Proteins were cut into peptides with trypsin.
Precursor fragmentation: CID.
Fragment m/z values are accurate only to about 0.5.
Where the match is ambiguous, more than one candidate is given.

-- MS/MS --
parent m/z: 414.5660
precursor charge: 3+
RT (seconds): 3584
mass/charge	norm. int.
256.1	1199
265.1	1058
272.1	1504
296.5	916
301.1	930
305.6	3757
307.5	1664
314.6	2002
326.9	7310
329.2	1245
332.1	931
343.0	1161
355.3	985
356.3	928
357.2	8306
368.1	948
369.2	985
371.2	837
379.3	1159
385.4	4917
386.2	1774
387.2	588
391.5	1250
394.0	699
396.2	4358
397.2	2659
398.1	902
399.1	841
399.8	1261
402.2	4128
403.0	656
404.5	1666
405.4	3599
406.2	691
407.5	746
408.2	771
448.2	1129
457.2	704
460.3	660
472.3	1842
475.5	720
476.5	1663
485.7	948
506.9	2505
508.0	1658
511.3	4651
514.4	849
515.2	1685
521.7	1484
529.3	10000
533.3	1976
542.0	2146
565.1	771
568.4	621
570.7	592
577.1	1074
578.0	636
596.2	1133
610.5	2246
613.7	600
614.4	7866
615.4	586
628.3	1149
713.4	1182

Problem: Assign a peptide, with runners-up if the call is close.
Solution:
* TGGLADVVGSLPR 0.99

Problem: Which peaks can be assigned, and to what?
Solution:
272.1	y2
385.4	y3
472.3	y4
529.3	y5
628.3	y6
314.6	y6 2+
457.2	y9 2+
329.2	b4
515.2	b6
614.4	b7
713.4	b8
357.2	b8 2+
386.2	y3 isotope
615.4	b7 isotope